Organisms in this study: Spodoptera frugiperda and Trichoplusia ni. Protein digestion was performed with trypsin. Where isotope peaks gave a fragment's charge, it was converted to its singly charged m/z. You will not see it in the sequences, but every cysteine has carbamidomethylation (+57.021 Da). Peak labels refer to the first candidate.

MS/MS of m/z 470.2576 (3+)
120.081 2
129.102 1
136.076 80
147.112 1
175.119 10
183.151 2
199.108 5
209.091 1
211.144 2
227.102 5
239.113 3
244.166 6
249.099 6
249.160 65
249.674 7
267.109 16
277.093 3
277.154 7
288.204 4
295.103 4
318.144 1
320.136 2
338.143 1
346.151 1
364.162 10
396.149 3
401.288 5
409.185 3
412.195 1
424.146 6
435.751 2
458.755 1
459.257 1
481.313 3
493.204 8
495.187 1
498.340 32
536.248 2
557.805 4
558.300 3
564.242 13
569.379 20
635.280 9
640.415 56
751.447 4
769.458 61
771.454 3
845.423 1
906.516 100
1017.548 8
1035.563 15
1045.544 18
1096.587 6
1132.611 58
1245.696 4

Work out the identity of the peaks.
136.076 = imm. Y | 175.119 = y1 | 183.151 = int. LP-CO | 199.108 = int. PE-CO | 209.091 = int. PE-H2O | 211.144 = int. LP | 227.102 = int. PE | 239.113 = int. EH-CO | 249.099 = int. EH-H2O | 249.160 = a2 | 249.674 = y4^2 | 267.109 = int. EH | 277.154 = b2 | 288.204 = y2 | 346.151 = int. PEH-H2O | 364.162 = int. PEH | 396.149 = int. EHE | 401.288 = y3 | 409.185 = int. HEAA | 481.313 = y4-NH3 | 493.204 = int. PEHE | 498.340 = y4 | 557.805 = y10-H2O^2 | 558.300 = y10-NH3^2 | 564.242 = int. PEHEA | 569.379 = y5 | 635.280 = int. PEHEAA | 640.415 = y6 | 751.447 = y7-H2O | 769.458 = y7 | 906.516 = y8 | 1017.548 = y9-H2O | 1035.563 = y9 | 1132.611 = y10 | 1245.696 = y11

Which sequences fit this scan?
YLPEHEAAPILR
ID confidence: very high, 99%

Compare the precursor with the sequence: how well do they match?
The error is -0.1 ppm relative to the theoretical m/z of 470.2576.

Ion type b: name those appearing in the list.
b2.

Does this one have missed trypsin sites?
None were missed.